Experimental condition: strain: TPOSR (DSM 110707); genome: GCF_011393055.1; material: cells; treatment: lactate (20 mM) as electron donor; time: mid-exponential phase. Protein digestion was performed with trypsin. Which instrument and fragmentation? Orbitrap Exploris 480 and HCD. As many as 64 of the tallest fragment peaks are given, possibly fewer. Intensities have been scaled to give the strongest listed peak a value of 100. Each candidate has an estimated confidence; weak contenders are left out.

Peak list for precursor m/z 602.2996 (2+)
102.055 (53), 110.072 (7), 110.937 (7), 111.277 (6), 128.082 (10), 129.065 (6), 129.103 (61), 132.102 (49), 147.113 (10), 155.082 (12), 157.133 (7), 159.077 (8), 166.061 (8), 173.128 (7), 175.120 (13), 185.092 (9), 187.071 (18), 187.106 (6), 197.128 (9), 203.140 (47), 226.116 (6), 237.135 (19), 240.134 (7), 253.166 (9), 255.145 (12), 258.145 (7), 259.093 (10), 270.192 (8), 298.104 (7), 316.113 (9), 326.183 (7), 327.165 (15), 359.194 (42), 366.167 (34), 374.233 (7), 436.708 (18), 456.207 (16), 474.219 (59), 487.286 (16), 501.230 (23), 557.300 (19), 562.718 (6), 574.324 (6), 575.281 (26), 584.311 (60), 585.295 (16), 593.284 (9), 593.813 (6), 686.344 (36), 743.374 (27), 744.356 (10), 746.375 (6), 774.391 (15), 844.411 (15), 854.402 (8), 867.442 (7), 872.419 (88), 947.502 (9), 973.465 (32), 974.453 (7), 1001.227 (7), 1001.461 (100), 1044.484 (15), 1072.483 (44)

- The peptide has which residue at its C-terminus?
  Leucine or isoleucine [L/I].

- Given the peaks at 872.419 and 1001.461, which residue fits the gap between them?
  The gap amounts to 129.042; the matching residue is glutamate (E) at residue mass 129.043.

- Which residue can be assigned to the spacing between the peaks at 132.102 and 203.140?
  The gap equals 71.038 and corresponds to alanine (A), which has a residue mass of 71.037.

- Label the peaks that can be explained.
  1001.461: b9, 872.419: b8, 102.055: imm. E, 132.102: y1, 203.140: y2, 1072.483: b10, 686.344: b6, 743.374: b7, 501.230: b9^2, 557.300: b5, 436.708: b8^2, 844.411: a8, 316.113: internal GEE, 253.166: b2-17, 593.284: precursor-18^2, 270.192: b2, 854.402: b8-18, 298.104: internal GEE-18

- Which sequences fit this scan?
  IRTGEEGEEAL - almost certain